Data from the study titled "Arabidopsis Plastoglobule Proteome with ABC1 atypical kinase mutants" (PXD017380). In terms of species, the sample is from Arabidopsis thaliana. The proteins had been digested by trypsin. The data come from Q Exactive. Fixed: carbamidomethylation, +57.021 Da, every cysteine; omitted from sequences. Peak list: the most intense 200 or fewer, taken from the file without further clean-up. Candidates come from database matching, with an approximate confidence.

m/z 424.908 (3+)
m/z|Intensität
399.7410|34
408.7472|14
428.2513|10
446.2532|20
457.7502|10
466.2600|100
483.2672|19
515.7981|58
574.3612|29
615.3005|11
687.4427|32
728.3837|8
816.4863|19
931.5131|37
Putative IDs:
1) ELVDELKEIGK 99%
Mods: none | Chemical formula: C56H97N13O20 | Monoisotopic mass: 1271.6973 Da | Matched intensity: 86% | Bond coverage: 5 of 10 | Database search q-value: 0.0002
Annotation:
- 574.36: y5+
- 687.44: y6+
- 816.49: y7+
- 408.75: y7++
- 931.51: y8+
- 466.26: y8++
- 515.80: y9++
- 428.25: y4-H2O+
- 399.74: y7-H2O++
- 457.75: y8-NH3++